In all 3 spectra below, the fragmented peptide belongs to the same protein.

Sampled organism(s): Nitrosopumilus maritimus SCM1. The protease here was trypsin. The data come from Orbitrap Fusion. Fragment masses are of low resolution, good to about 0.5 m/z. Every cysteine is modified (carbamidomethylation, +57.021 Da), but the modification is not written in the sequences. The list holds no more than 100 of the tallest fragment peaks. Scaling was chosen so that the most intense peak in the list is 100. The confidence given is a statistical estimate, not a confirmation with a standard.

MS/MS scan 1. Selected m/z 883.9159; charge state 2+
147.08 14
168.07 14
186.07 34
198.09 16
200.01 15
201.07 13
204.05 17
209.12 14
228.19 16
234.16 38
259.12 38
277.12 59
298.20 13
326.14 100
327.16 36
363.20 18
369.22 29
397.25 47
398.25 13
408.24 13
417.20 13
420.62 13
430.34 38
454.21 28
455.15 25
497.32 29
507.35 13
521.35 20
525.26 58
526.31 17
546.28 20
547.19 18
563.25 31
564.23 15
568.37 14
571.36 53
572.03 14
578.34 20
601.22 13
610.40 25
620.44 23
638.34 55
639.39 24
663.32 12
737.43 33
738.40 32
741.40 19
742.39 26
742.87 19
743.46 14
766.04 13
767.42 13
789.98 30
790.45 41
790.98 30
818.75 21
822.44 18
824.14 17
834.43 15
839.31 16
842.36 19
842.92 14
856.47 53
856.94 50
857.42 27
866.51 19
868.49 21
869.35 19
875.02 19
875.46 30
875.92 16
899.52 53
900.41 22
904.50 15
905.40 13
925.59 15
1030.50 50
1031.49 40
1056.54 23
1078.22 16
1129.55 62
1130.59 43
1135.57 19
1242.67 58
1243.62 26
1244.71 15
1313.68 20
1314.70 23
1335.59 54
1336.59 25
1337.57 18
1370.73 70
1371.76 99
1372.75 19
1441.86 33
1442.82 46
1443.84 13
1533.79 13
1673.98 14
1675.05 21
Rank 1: MGHAGAIVMGTYGSAESK (high, 99%)
Peak identities: 326.14 = b3 | 1370.73 = y14 | 1129.55 = y11 | 525.26 = b6 | 1242.67 = y12 | 638.34 = b7 | 899.52 = y9 | 1030.50 = y10 | 397.25 = b4 | 1130.59 = y11+i | 1031.49 = y10+i | 234.16 = y2 | 737.43 = b8 | 1441.86 = y15 | 789.98 = y16(2+) | 497.32 = a6 | 369.22 = a4 | 454.21 = b5 | 1243.62 = y12+i | 610.40 = a7 | 639.39 = b7+i | 620.44 = b7-H2O | 900.41 = y9+i | 868.49 = b9 | 521.35 = y5 | 578.34 = y6 | 1313.68 = y13 | 741.40 = y7 | 842.36 = y8 | 875.02 = precursor-H2O(2+) | 363.20 = y3 | 526.31 = b6+i | 925.59 = b10 | 147.08 = y1 | 398.25 = b4+i | 507.35 = b6-H2O | 1533.79 = b16 | 298.20 = a3 | 767.42 = b16(2+) | 417.20 = y4-NH3

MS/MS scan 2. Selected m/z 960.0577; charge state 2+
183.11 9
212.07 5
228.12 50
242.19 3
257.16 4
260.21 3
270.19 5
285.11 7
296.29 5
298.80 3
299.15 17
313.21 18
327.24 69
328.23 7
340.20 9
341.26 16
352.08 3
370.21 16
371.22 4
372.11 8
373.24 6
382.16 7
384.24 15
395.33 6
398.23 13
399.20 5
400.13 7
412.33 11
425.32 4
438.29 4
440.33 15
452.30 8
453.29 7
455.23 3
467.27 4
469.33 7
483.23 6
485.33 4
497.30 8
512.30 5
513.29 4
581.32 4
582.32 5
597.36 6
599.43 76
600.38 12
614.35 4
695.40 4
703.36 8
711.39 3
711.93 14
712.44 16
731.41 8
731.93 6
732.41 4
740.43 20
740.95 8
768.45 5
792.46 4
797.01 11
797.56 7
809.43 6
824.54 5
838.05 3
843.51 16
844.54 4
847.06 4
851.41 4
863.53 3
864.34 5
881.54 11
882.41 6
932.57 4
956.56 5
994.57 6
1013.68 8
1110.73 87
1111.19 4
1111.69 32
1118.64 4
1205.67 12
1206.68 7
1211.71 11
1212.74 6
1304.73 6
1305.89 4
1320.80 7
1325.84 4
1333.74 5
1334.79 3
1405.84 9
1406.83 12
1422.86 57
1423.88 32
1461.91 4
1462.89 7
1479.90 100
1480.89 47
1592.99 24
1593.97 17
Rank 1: GAVVIGPNTPGIMIPELIK (high, 99%)
Peak identities: 1479.90 = y14 | 1110.73 = y10 | 599.43 = y5 | 327.24 = b4 | 1422.86 = y13 | 228.12 = b3 | 1480.89 = y14+i | 1423.88 = y13+i | 1592.99 = y15 | 740.43 = y14(2+) | 299.15 = a4 | 1593.97 = y15+i | 843.51 = y7 | 712.44 = y6 | 440.33 = b5 | 711.93 = y13(2+) | 600.38 = y5+i | 1211.71 = y11 | 797.01 = y15(2+) | 412.33 = a5 | 1405.84 = y13-NH3 | 731.41 = y14-H2O(2+) | 497.30 = b6 | 1013.68 = y9 | 1462.89 = y14-NH3 | 1320.80 = b14 | 469.33 = a6 | 1212.74 = y11+i | 809.43 = b9 | 956.56 = y8 | 582.32 = y5-NH3 | 1325.84 = y12 | 844.54 = y7+i | 1461.91 = y14-H2O | 792.46 = b9-NH3 | 581.32 = y5-H2O | 695.40 = y6-NH3 | 485.33 = y4-NH3 | 242.19 = y2-H2O | 260.21 = y2

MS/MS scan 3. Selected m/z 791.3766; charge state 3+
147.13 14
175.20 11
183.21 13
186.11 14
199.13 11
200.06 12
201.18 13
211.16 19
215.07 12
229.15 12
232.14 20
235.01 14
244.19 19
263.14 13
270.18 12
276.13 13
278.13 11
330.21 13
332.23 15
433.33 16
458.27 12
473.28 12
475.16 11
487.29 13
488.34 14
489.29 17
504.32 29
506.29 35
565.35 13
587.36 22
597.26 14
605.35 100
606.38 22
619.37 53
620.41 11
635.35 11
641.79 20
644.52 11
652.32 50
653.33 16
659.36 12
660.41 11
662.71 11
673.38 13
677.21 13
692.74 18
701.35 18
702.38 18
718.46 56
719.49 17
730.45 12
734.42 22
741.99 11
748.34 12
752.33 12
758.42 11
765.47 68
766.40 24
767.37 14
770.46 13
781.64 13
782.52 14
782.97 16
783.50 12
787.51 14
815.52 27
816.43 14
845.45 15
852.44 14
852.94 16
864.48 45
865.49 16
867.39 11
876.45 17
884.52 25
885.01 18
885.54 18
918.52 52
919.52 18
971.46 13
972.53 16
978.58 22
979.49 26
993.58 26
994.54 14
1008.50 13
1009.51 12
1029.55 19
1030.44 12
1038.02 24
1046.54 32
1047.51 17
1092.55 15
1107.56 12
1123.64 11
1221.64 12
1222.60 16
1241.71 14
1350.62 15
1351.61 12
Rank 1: FDDKVPIYNSM(+15.99)QEAVDATNAK (high, 99%)
Peak identities: 605.35 = b5 | 718.46 = y7 | 619.37 = y6 | 918.52 = y9 | 506.29 = b4 | 1046.54 = y10 | 504.32 = y5 | 815.52 = b7 | 884.52 = y16(2+) | 606.38 = b5+i | 587.36 = b5-H2O | 978.58 = b8 | 919.52 = y9+i | 1047.51 = y10+i | 719.49 = y7+i | 489.29 = b4-NH3 | 433.33 = y4 | 332.23 = y3 | 1092.55 = b9 | 597.26 = y11(2+) | 787.51 = a7 | 816.43 = b7+i | 147.13 = y1 | 201.18 = y2-NH3 | 263.14 = b2 | 487.29 = y5-NH3 | 620.41 = y6+i

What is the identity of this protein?
Succinate--CoA ligase [ADP-forming] subunit alpha (sucD, A9A4P2).

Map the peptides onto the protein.
FDDKVPIYNSMQEAVDATNAK (59-79), GAVVIGPNTPGIMIPELIK (128-146), MGHAGAIVMGTYGSAESK (258-275).

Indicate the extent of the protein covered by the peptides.
19% (58 of 305 residues).